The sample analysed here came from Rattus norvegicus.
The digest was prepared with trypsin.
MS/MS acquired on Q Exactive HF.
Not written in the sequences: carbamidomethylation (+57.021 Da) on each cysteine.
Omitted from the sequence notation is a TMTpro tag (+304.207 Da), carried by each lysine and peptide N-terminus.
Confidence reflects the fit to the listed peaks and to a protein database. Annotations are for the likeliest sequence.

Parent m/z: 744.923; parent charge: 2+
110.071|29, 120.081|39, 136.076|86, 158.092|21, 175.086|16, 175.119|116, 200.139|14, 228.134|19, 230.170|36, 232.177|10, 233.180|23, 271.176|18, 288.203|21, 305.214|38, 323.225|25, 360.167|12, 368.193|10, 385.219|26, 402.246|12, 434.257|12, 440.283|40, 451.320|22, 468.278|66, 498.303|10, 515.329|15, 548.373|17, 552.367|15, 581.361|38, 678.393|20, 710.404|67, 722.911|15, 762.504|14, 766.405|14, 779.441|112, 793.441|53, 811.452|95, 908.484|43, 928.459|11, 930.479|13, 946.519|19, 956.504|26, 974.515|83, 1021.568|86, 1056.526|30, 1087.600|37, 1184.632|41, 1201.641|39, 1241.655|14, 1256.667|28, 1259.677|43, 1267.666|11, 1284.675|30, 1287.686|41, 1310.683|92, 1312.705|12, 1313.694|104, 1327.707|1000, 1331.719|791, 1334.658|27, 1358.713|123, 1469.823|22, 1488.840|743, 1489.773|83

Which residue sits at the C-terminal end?
R (arginine).

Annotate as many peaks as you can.
175.12	y1 +R
288.20	y2 +L
402.25	y3 +N
515.33	y4 +L
678.39	y5 +Y
779.44	y6 +T
908.48	y7 +E
1021.57	y8 +L
468.28	b1 +Y
581.36	b2 +L
710.40	b3 +E
811.45	b4 +T
974.52	b5 +Y
1087.60	b6 +L
1201.64	b7 +N
158.09	y1-NH3
271.18	y2-NH3
385.22	y3-NH3
498.30	y4-NH3
793.44	b4-H2O
956.50	b5-H2O
440.28	a1
946.52	a5
1488.84	precursor
136.08	Imm-Y
305.21	tag ion

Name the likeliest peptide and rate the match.
YLETYLNLR 99%

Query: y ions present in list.
y1, y2, y3, y4, y5, y6, y7 and y8.

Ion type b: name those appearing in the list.
b1, b2, b3, b4, b5, b6 and b7.

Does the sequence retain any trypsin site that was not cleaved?
None were missed.